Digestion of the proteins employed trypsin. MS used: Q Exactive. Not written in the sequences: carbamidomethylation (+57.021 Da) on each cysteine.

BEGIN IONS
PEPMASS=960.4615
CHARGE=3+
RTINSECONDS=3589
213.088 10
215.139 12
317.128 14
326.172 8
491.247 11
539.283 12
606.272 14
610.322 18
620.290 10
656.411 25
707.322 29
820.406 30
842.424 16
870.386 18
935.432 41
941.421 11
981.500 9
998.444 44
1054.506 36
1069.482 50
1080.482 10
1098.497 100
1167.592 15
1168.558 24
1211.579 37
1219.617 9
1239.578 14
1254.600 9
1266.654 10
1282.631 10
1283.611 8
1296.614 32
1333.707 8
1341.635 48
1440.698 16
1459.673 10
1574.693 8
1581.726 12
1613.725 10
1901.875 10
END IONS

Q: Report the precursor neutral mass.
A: Neutral mass: 2878.363 Da; formula: (m/z − 1.00728) × 3.

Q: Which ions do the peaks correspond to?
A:
ion	m/z
y_4	491.247
y_5	606.272
y_6	707.322
y_7	820.406
y_8	935.432
y_9	1098.497
y_10	1211.579
y_14	1613.725
b_7	842.424
b_9	1054.506
b_10	1167.592
b_11	1266.654
y_9-H2O	1080.482
a_2	215.139
internal-PD	213.088
internal-PDI	326.172

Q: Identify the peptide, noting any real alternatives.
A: IEKVEENPDIVSDEAIYDLTDQTDK
Confidence: 99%
Looks chimeric with: TIMDYGAVAGASYTDEQK [z=2] - y_5 620.290, y_7 870.386, y_8 941.421, y_9 998.444, y_10 1069.482, y_13 1296.614, y_14 1459.673, y_15 1574.693